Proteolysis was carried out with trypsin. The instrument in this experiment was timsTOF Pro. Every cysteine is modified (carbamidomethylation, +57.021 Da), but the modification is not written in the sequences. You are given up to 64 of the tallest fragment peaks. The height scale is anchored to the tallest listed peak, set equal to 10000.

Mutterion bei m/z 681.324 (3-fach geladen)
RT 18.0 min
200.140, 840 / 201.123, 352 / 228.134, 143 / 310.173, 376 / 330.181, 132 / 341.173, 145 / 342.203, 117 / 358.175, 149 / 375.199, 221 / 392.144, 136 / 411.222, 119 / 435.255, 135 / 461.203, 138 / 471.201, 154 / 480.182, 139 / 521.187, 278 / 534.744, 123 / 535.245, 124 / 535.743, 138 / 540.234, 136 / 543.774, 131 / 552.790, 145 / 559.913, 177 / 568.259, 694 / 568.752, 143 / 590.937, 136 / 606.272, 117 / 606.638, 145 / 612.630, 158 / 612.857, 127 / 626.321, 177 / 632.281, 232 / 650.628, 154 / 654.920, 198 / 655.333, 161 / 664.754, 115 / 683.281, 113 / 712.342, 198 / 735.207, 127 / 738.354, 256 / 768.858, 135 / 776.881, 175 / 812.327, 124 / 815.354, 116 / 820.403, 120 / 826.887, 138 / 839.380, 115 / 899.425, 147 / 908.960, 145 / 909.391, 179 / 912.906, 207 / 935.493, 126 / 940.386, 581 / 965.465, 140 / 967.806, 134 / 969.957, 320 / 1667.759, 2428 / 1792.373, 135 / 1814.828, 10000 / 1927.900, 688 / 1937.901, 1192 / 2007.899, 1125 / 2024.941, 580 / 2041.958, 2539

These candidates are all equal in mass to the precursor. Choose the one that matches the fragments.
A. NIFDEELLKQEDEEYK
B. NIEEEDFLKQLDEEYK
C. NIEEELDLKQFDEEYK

A: NIFDEELLKQEDEEYK. The b and y ions that match come to 12 for A, 6 for B and 6 for C.

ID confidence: very high, 99%
Peak assignments: 310.173 (y2+) | 568.259 (y4+) | 683.281 (y5+) | 812.327 (y6+) | 940.386 (y7+) | 534.744 (y8++) | 712.342 (y11++) | 1667.759 (y13+) | 1814.828 (y14+) | 1927.900 (y15+) | 228.134 (b2+) | 375.199 (b3+) | 358.175 (b3-NH3+) | 200.140 (a2+) | 2041.958 (precursor+) | 392.144 (internal-FDE) | 521.187 (internal-FDEE) | 535.245 (y8++ 13C) | 535.743 (y8++ 13C2)